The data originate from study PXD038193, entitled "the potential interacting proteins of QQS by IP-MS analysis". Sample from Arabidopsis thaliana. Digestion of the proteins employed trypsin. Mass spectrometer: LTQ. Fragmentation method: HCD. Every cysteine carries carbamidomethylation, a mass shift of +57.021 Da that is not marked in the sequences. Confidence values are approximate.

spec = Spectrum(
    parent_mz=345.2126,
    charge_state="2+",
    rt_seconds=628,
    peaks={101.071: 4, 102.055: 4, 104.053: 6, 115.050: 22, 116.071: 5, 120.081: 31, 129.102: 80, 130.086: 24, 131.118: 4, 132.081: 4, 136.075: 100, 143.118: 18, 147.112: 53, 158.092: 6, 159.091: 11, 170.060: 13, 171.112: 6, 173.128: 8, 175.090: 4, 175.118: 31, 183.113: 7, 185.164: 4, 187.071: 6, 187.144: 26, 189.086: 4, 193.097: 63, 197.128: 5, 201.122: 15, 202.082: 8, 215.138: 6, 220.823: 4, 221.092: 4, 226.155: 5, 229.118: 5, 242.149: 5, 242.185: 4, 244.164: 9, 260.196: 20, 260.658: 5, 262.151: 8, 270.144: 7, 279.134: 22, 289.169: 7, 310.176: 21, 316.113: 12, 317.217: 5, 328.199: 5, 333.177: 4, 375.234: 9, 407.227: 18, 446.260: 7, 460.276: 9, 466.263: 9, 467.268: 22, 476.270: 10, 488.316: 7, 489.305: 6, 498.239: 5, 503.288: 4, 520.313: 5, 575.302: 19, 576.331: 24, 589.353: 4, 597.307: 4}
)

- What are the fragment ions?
  y1-H2O+ 129.102, y1-NH3+ 130.086, y1+ 147.112, a2+ 173.128, b2-H2O+ 183.113, b2+ 201.122, y2-H2O+ 242.185, a3+ 244.164, y2+ 260.196, y3+ 317.217, y5+ 489.305, y6+ 576.331

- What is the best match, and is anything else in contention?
  ISATGLK
Reliability: probable

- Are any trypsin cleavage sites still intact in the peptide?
  No missed sites.